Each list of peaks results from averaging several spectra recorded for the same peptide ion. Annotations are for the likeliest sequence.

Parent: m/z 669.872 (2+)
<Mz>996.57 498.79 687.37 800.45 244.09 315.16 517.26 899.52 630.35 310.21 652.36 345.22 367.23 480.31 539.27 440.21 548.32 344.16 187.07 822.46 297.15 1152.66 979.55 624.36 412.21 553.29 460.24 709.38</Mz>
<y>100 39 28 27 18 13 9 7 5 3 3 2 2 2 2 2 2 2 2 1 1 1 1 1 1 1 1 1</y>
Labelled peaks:
y3 +VAR	345.22
y4 +D	460.24
y5 +G	517.26
y6 +I	630.35
y7 +G	687.37
y8 +I	800.45
y9 +V	899.52
y10 +P	996.57
y10^2	498.79
y11^2 +V	548.32
y12 +G	1152.66
b2 +DA	187.07
b3 +G	244.09
b5 +VP	440.21
b6 +V	539.27
b7 +I	652.36
b8 +G	709.38
b9 +I	822.46
y10-17	979.55
a5	412.21
a7	624.36
int. PVI	310.21
int. PVIG	367.23
int. PVIGI	480.31
Match: DAGVPVIGIGDVAR
Certainty: confident, 99%
Other candidates: none in contention
Calculated monoisotopic mass: 1337.7303 Da
Explained intensity: 94%
Order taken from the database: D1-A2, V12-R14

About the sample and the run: Species of origin: Zea mays. Precursor fragmentation: CID.